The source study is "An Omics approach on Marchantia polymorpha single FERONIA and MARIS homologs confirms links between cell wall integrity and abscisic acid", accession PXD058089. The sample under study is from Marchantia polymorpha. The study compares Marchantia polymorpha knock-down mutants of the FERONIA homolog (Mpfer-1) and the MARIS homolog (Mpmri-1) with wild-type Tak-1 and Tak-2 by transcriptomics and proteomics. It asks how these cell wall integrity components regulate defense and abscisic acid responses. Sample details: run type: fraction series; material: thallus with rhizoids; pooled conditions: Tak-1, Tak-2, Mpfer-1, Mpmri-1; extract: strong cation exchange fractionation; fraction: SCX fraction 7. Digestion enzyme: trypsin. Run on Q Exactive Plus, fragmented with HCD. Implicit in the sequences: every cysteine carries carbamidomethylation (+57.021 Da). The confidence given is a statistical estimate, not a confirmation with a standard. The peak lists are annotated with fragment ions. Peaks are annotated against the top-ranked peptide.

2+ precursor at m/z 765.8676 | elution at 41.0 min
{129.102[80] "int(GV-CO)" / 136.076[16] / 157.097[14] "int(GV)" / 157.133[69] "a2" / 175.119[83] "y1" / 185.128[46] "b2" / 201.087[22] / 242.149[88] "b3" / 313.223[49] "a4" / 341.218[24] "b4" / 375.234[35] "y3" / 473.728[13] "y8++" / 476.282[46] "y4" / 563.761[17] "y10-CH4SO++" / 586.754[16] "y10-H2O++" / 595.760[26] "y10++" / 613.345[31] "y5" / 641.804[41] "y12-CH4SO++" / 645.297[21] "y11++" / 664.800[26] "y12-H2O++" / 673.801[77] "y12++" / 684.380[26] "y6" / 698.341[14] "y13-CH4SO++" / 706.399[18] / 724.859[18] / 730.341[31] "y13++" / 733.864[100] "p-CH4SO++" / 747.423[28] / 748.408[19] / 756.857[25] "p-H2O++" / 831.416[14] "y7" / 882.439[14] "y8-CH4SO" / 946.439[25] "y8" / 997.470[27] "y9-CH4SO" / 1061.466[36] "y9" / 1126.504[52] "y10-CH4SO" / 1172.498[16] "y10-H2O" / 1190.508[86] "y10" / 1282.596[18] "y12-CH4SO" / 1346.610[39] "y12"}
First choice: ALGVEDDM(ox)AHTSIR, 0.99
Modifications: oxidation on M8; Matched intensity: 92%; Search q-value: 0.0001; Neutral mass: 1529.721 Da; Order not fixed by the main ion series: S12-I13